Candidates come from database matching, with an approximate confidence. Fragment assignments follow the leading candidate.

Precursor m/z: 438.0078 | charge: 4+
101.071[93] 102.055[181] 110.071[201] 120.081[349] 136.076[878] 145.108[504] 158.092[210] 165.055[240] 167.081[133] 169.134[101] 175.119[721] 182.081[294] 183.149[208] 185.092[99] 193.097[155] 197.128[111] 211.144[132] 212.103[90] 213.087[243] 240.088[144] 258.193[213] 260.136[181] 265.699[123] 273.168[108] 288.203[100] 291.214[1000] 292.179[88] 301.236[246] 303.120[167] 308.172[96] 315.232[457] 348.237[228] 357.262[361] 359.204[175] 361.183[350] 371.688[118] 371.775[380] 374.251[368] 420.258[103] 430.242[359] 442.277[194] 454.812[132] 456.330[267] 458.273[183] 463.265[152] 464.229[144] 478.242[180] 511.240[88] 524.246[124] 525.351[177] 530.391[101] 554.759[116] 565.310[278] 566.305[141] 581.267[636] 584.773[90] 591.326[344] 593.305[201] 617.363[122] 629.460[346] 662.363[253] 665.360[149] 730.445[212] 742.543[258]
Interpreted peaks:
* 175.12 = y1
* 361.18 = y3
* 524.25 = y4
* 581.27 = y5
* 530.39 = b2
* 265.70 = b2++
* 629.46 = b3
* 315.23 = b3++
* 742.54 = b4
* 371.78 = b4++
* 158.09 = y1-NH3
* 454.81 = b6-H2O++
* 102.06 = immonium E
* 136.08 = immonium Y
* 145.11 = intact tag
Peptide: [iTRAQ4plex]-K[iTRAQ4plex]LVIPSELGYGER - 0.98
Modifications: an iTRAQ 4-plex tag on the N-terminus and an iTRAQ 4-plex tag on K1
Molecular formula: C74[13C]6H133N19[15N]2O22
Calculated monoisotopic mass: 1748.0076 Da
Intensity explained: 36%
Protein: Peptidyl-prolyl cis-trans isomerase FKBP2 (Fkbp2, P45878)
Location: 101-113
Order not shown by the fragments: K1-L2, P5-L8, G11-E12

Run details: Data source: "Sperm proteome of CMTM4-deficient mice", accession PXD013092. The biological material was derived from Mus musculus. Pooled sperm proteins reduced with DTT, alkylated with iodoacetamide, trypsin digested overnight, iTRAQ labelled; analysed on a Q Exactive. Experimental condition: material: sperm; itraq mix: Cmtm4 knockout and wild type. Digestion of the proteins employed trypsin. Instrument = Q Exactive.